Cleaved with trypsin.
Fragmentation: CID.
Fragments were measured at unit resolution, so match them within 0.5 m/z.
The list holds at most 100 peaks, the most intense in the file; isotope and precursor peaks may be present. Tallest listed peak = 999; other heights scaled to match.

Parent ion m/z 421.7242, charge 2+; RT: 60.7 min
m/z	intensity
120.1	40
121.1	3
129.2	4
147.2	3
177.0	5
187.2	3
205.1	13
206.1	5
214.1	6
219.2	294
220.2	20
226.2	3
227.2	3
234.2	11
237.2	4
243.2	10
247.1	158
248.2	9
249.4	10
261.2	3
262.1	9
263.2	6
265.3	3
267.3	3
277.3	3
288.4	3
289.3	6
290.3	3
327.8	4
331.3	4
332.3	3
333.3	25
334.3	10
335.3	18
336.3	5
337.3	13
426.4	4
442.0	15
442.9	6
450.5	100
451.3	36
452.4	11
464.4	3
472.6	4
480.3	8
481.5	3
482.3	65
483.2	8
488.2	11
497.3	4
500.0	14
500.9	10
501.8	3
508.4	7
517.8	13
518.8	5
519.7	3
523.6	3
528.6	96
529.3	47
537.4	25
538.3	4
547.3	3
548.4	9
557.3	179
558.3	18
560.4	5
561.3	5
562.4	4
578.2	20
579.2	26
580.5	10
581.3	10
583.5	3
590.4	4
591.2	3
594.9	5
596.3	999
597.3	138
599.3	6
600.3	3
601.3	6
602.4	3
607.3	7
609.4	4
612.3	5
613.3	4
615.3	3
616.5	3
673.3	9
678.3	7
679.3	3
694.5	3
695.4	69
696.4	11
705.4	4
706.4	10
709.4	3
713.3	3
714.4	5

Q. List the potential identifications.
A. {"FVNFTSK": "99%"}

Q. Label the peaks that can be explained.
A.
596.3	y5
219.2	a2
247.1	b2
597.3	y5+i
695.4	y6
482.3	y4
579.2	y5-17
333.3	a3
483.2	y4+i

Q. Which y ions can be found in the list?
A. y4, y5 and y6.

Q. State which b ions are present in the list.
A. b2.

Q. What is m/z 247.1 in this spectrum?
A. Identity of m/z 247.1: b2 - the first 2 residues (FV), charge 1+.

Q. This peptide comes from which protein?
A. Sulfurtransferase (B9G79_01755, A0A1Z3N4R3, Bdellovibrio bacteriovorus), residues 10 to 16.